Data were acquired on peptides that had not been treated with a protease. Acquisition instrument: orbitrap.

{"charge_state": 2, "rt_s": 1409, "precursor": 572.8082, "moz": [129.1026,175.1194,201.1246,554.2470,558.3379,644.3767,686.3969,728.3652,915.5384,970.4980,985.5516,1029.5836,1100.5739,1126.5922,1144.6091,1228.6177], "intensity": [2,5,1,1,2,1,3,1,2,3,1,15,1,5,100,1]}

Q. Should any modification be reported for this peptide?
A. None.

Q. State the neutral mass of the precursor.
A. It is 1143.602 Da, since (m/z − 1.00728) × 2 gives that value.

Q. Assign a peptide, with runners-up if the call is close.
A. DTQRQVIER
P(correct): 99%

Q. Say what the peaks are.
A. 175.1194: y1 | 644.3767: y5 | 728.3652: b6 | 970.4980: b8 | 1029.5836: y8 | 1144.6091: prec

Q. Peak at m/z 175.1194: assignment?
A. The signal at m/z 175.1194 is annotated y1: the last residue (R), charge 1+.

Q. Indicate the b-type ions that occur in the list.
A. b6 and b8.

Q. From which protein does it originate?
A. Low-density lipoprotein receptor-related protein 2 (LRP2, P98164), residues 3245 to 3253.